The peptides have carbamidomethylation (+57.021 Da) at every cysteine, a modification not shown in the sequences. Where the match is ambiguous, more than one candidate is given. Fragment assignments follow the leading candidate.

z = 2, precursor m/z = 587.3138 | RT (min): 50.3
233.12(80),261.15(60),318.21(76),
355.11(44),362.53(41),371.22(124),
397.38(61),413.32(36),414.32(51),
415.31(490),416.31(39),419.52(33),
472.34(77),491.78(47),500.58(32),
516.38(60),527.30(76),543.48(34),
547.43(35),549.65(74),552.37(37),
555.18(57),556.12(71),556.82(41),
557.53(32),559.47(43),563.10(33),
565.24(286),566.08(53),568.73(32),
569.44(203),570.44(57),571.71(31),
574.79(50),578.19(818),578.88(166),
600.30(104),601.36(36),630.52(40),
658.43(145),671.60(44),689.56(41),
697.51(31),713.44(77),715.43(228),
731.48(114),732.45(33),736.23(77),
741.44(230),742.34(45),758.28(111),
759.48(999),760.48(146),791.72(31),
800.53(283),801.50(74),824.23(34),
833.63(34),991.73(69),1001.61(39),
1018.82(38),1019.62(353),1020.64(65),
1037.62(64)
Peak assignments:
- y2, 318.21
- y3, 415.31
- y4, 516.38
- b3, 413.32
- b4, 527.30
- b5, 658.43
- b6, 759.48
- b8, 1019.62
- y3-H2O, 397.38
- b6-H2O, 741.44
- b6-H2O++, 371.22
- b8-H2O, 1001.61
- a6, 731.48
- precursor-H2O++, 578.19
- y3 isotope, 416.31
- b6 isotope, 760.48
- b8 isotope, 1020.64
Sequence: R(+10.01)VFNMTPYK(+8.01)
Reliability: almost certain
PTMs: a heavy SILAC label on R1 and a heavy SILAC label on K9; Intensity explained: 54%; Backbone bonds with an ion: 6 of 8; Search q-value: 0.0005; Protein's organism: Staphylococcus aureus; Observed mass: 1172.613 Da

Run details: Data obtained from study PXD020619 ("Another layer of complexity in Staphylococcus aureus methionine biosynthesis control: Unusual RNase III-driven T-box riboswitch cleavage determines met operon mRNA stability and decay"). The sample originates from Staphylococcus aureus subsp. aureus str. Newman. The proteins underwent trypsin digestion. Fragmentation was carried out by CID. Fragment tolerance: 0.5 m/z.